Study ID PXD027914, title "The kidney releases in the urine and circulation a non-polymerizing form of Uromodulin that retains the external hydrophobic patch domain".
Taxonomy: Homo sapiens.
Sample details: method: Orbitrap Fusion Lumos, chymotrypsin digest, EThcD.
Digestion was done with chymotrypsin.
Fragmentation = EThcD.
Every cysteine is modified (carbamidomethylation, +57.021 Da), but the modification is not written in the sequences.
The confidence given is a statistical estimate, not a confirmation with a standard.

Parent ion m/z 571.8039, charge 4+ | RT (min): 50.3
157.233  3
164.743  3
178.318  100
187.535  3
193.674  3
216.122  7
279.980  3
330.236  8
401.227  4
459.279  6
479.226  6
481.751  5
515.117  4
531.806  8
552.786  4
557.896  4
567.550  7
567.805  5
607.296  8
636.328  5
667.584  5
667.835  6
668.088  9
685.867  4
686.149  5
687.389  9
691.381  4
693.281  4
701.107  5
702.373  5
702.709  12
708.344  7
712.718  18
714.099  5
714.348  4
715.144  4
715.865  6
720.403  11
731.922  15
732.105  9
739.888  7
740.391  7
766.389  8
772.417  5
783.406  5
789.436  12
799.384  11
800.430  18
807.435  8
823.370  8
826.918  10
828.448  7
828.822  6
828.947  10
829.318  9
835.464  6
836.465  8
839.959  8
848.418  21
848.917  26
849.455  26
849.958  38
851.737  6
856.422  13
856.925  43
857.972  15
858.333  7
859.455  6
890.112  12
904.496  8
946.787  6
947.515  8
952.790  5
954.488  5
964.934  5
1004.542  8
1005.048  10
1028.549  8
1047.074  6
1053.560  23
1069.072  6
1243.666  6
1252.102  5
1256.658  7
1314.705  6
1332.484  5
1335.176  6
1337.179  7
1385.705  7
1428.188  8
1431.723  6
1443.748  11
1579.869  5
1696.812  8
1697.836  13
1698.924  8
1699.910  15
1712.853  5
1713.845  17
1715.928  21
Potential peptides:
- YNPSLKSRVTISVDTSKNQF [0.99]
Mods: none
Elemental formula: C100H162N28O33
Precursor error: +0.3 ppm
Matched intensity: 20%
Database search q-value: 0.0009
Precursor neutral mass: 2283.186 Da
Order not fixed by the main ion series: N2-S4, L5-K6, R8-V9, T10-V13, S16-K17
Assigned peaks: 479.23 = c4, 531.81 = c9++, 567.55 = p-NH3++++, 567.81 = p-NH3++++ iso1, 607.30 = z5, 702.37 = z19+++, 702.71 = z19+++ iso1, 708.34 = z6, 712.72 = c19+++, 720.40 = c6, 731.92 = c13++, 739.89 = z13++, 740.39 = z13++ iso1, 783.41 = z14++, 789.44 = c14++, 807.44 = c7, 823.37 = z7, 839.96 = c15++, 947.52 = c17++, 1004.54 = c18++, 1005.05 = c18++ iso1, 1028.55 = b9-NH3